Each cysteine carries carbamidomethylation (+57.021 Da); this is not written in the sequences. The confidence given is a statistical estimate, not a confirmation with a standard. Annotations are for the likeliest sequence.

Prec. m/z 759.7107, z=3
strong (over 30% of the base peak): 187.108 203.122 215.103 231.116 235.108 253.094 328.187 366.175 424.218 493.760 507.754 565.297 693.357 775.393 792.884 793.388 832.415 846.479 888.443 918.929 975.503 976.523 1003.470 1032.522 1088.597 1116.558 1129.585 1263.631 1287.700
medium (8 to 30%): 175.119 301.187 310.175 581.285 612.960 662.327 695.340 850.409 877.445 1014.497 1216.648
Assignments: 187.11 a2, 215.10 b2, 253.09 int HD, 310.18 y2, 328.19 b3, 366.18 int IHD, 424.22 y3, 507.75 b9^2+, 581.29 b10^2+, 693.36 b6, 695.34 b12^2+, 792.88 y13^2+, 793.39 y13^2+ 13C, 850.41 y14^2+, 877.45 b8, 888.44 y7, 918.93 y15^2+, 1003.47 y8, 1014.50 b9, 1116.56 y9, 1263.63 y10
Rank 1: DVLIHDPSHFLN[Deamidated]YSTINYK
Confidence: high, 99%
Elemental formula: C105H153N25O32
Monoisotopic mass: 2276.1113 Da
Precursor error: -0.5 ppm
Intensity explained: 55%
Protein: Transmembrane glycoprotein NMB (GPNMB, Q14956)
Protein positions: 264-282
Observed mass: 2276.110 Da
Residues whose order the peaks leave open: D1-V2, P7-S8, Y13-I16, Y18-K19

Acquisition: Taxonomy: Homo sapiens. Conditions of this sample: material: lung tissue; clinical group: adjacent non-malignant lung tissue; method: nanoLC-MS/MS, Q Exactive Plus, data-dependent, label-free. Dissociation method: HCD.